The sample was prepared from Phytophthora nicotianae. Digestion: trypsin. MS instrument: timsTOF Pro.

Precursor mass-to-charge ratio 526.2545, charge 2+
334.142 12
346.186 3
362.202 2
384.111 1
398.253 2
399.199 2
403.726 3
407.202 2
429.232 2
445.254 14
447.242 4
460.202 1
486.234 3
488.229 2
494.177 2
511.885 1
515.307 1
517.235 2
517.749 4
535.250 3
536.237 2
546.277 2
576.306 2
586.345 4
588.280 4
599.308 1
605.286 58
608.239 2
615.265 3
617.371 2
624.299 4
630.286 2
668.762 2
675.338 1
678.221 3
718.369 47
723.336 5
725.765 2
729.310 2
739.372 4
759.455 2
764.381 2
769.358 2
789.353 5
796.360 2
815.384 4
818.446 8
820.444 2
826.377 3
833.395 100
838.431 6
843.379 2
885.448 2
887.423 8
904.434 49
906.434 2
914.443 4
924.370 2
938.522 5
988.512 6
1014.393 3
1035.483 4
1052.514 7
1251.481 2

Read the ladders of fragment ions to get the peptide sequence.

The neutral mass of the precursor (m/z 526.2545, 2+) is 1050.494 Da.

Starting from water plus a proton (19.018), the y series reads from the C-terminus:
y(n) 346.186: +327.168 = a stretch that the mass alone does not identify
y(n) 445.254: +99.068 = V
y(n) 605.286: +160.032 = C(+57.02)
y(n) 718.369: +113.083 = L/I
y(n) 833.395: +115.026 = D
y(n) 904.434: +71.039 = A
Mass difference, last y ion to MH+: 147.07 = F

From these steps alone: FADLC(cam)V<gap 327.168>. L stands for leucine or isoleucine, which have the same mass.

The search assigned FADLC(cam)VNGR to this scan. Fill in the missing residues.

327.168 = NGR (calculated 327.166)
Calculated mass 1050.492 Da; observed 1050.494 Da.

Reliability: 99%
Peaks accounted for: 334.142 is b3, 346.186 is y3, 445.254 is y4, 605.286 is y5, 718.369 is y6, 815.384 is y7-H2O, 833.395 is y7, 904.434 is y8